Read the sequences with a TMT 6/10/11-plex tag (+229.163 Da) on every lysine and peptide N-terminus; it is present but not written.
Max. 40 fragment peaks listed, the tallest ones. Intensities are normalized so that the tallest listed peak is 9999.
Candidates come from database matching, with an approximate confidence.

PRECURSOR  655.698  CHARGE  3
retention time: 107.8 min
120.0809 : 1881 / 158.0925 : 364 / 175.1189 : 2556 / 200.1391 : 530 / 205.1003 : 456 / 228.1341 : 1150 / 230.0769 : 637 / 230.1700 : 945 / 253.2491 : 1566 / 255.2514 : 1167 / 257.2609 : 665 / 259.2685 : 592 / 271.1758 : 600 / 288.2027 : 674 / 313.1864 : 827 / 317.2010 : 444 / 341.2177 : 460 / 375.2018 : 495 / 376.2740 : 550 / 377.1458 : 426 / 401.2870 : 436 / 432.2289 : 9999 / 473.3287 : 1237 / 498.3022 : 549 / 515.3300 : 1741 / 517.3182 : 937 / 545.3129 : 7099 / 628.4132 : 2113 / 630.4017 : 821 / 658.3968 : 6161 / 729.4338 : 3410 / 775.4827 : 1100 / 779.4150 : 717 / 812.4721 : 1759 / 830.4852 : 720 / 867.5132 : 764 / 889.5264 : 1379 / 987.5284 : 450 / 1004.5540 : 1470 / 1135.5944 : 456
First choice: SDILATMDNFLNLLR [confident, 99%]
Modifications: only the fixed ones; Theoretical neutral mass: 1964.0604 Da; Species: Pisum sativum; Neutral mass: 1964.072 Da; Residues whose order the peaks leave open: none
Peak labels:
432.23 → b2
545.31 → b3
658.40 → b4
729.43 → b5
175.12 → y1
628.41 → y5
120.08 → imm(F)
812.47 → b6-H2O
515.33 → y4
1004.55 → y8
889.53 → y7
228.13 → internal-LN
775.48 → y6
230.17 → intact tag
517.32 → a3
630.40 → a4
830.49 → b6
288.20 → y2
230.08 → internal-DN
271.18 → y2-NH3
498.30 → y4-NH3
200.14 → internal-LN-CO
375.20 → internal-NFL
341.22 → internal-LNL
1135.59 → y9
987.53 → y8-NH3
317.20 → b1
401.29 → y3
377.15 → internal-DNF
158.09 → y1-NH3

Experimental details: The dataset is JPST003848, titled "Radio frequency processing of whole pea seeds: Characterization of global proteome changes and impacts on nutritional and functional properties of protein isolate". Sample source (organism): Lathyrus oleraceus subsp. oleraceus. Conditions of this sample: material: seed protein isolate. Digestion: trypsin. Note that the instrument was Q Exactive.